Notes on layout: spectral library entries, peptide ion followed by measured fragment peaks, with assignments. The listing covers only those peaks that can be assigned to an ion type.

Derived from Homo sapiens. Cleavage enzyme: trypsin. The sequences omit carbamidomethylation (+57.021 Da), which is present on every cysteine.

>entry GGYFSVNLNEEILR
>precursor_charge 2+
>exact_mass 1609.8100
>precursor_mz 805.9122
Product m/z	RA	assignment
278.112	43	b3+
512.211	18	b5+
530.332	12	y4+
611.278	22	b6+
659.373	57	y5+
667.356	23	y11++
708.307	13	b7-NH3+
773.418	27	y6+
838.404	13	b8+
886.493	31	y7+
1000.533	100	y8+
1099.627	35	y9+
1186.645	14	y10+
$$$$
Reliability: 0.99

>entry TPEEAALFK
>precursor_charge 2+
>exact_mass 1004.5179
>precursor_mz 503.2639
Product m/z	RA	assignment
199.105	14	b2+
300.159	19	a3+
401.163	10	internal EEAA
407.265	14	y3+
498.217	10	internal PEEAA
528.228	12	b5+
549.340	18	y5+
712.352	14	b7+
807.424	55	y7+
904.473	100	y8+
$$$$
Reliability: 0.99

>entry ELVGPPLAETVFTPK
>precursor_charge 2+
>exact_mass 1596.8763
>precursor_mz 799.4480
Product m/z	RA	assignment
215.135	5	a2+
225.123	1	b2-H2O+
243.133	7	b2+
244.164	6	y2+
324.190	4	b3-H2O+
342.205	1	b3+
345.214	4	y3+
381.210	4	b4-H2O+
399.222	4	b4+
478.267	2	b5-H2O+
492.275	2	y4+
508.279	1	internal PPLAE
591.349	5	y5+
591.833	1	y11-NH3++
593.330	1	b6+
628.845	7	y12++
688.394	1	b7-H2O+
692.409	2	y6+
706.410	2	b7+
821.444	6	y7+
892.475	10	y8+
988.551	1	y9-NH3+
1005.567	4	y9+
1102.610	33	y10+
1199.665	100	y11+
1256.692	23	y12+
1355.750	9	y13+
1597.880	2	prec+
$$$$
Reliability: 0.99